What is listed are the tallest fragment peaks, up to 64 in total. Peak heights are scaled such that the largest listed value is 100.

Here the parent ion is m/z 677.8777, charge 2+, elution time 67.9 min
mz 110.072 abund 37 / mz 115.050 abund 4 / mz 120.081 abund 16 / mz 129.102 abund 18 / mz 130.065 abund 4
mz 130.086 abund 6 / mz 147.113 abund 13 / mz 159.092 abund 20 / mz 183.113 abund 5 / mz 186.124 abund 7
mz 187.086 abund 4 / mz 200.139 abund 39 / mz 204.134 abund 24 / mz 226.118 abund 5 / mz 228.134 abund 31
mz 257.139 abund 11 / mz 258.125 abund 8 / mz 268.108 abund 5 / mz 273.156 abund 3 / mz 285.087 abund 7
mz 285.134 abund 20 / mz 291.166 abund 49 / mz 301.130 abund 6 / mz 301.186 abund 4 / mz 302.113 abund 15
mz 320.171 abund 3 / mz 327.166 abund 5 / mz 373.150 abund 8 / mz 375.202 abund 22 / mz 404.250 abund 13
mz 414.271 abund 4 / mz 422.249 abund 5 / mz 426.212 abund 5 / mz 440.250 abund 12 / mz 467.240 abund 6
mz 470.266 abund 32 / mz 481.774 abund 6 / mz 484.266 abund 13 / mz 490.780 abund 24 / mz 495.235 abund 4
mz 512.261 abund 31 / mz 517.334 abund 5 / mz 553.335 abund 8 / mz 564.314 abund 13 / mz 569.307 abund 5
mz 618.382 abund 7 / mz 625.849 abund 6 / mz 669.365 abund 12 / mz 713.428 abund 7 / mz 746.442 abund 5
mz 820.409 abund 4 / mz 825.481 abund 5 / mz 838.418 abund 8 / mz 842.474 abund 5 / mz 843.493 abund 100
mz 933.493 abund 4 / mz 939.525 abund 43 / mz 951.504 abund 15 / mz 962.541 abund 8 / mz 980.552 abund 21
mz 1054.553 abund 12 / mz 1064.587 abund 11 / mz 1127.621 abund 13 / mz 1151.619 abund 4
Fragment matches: {"110.072": "imm. H", "120.081": "imm. F", "129.102": "y1-H2O+", "130.086": "y1-NH3+", "147.113": "y1+", "186.124": "y2-H2O+", "200.139": "a2+", "204.134": "y2+", "226.118": "int PQ", "228.134": "b2+", "257.139": "int FH-CO", "273.156": "y3-H2O+", "285.134": "int FH", "291.166": "y3+", "327.166": "int PQT", "375.202": "b3+", "404.250": "y4+", "422.249": "y8++", "440.250": "int PQTL", "481.774": "y9-H2O++", "484.266": "a4+", "490.780": "y9++", "495.235": "b4-NH3+", "512.261": "b4+", "517.334": "y5+", "553.335": "int PQTLI", "564.314": "y10++", "618.382": "y6+", "669.365": "parent-NH3++", "746.442": "y7+", "820.409": "b7-H2O+", "825.481": "y8-H2O+", "838.418": "b7+", "843.493": "y8+", "933.493": "b8-H2O+", "951.504": "b8+", "962.541": "y9-H2O+", "980.552": "y9+", "1064.587": "b9+", "1127.621": "y10+", "1151.619": "b10+"}
Peptide call: NLFHPQTLISGK
Chance of being right: 0.99
Modifications: none
Chemical formula: C62H99N17O17
Precursor error: +0.3 ppm
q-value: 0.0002
Precursor neutral mass: 1353.741 Da

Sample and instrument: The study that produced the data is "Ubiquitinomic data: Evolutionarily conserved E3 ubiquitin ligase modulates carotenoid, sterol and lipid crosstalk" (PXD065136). organism=Phaffia rhodozyma. Sample details: strain: CBS 6938; material: cells; time: 12 h culture; extract: K-ε-GG ubiquitin remnant peptide enrichment. The proteins were cleaved with trypsin. Instrument: Q Exactive HF-X, HCD.